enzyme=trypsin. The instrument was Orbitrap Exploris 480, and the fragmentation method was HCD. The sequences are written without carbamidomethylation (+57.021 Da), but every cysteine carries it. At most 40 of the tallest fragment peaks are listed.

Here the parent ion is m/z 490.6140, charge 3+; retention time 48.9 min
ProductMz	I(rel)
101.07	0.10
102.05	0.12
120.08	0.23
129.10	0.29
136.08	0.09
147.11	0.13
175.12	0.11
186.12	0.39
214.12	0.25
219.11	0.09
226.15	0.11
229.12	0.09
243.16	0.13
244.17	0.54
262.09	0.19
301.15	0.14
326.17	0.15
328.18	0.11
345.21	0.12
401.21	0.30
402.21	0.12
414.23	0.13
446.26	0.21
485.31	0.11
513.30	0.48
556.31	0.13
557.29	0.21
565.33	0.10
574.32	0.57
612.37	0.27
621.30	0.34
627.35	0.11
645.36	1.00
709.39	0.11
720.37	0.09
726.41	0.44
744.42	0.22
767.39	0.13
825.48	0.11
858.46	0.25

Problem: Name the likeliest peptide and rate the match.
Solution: GKDLVVNVAQTTPK, probability 99%

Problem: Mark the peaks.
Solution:
| m/z | ion |
|---|---|
| 147.11 | y1 |
| 244.17 | y2 |
| 345.21 | y3 |
| 446.26 | y4 |
| 574.32 | y5 |
| 645.36 | y6 |
| 744.42 | y7 |
| 858.46 | y8 |
| 186.12 | b2 |
| 301.15 | b3 |
| 414.23 | b4 |
| 513.30 | b5 |
| 612.37 | b6 |
| 726.41 | b7 |
| 825.48 | b8 |
| 129.10 | y1-H2O |
| 226.15 | y2-H2O |
| 328.18 | y3-NH3 |
| 556.31 | y5-H2O |
| 557.29 | y5-NH3 |
| 709.39 | b7-NH3 |
| 214.12 | internal VN |
| 229.12 | internal DL |
| 101.07 | imm. Q |

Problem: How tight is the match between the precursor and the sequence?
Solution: Theory gives m/z 490.6156; the error is then -3.2 ppm.

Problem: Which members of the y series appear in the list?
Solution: y1, y2, y3, y4, y5, y6, y7 and y8.

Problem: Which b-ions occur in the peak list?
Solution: b2, b3, b4, b5, b6, b7 and b8.

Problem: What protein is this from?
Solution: Toxin-antitoxin biofilm protein TabA (tabA_1, A0A6N2TVZ4, Bacteroides intestinalis), residues 43 to 56; it is shared, with other genes numbering 2.